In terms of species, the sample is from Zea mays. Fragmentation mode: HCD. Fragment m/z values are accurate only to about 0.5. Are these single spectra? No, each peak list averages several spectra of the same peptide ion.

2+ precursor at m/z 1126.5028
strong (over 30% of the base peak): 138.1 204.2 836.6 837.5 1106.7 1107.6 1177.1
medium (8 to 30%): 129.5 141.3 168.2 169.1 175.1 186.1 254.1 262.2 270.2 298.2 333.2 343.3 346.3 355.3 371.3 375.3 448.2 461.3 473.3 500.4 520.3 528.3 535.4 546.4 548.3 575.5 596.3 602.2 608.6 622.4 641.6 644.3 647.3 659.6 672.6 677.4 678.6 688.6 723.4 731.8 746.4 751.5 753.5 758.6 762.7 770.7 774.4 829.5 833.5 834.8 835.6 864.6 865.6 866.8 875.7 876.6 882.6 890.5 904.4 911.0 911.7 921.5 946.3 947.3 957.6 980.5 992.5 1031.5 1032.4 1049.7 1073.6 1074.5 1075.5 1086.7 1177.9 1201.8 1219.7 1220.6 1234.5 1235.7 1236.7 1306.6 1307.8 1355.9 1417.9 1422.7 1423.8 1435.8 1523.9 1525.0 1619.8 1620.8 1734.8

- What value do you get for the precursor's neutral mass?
  Subtract 1.00728 from the m/z and multiply the result by 2: 2250.991 Da.

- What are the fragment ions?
  y2 +DK = 262.2, y3 +A = 333.2, y4 +D = 448.2, y5 +S = 535.4, y6 +S = 622.4, y7 +E = 751.5, y8 +L = 864.6, y9 +G = 921.5, y10 +Q = 1049.7, y11 +G = 1106.7, y12 +E = 1235.7, y13 +A = 1306.6, y16 +GQQ = 1619.8, y17 +D = 1734.8, b4 = 371.3, y9-NH3 = 904.4, b3-H2O = 254.1, b5-H2O = 500.4, a4 = 343.3, y10-H2O or y20-H2O(2+) = 1031.5, y11+i = 1107.6, y12+i = 1236.7, y13+i = 1307.8, y16+i = 1620.8

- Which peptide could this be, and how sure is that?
  ATVVM(+15.99)DGQQAEGQGLESSDADK
Confidence: firm, 99%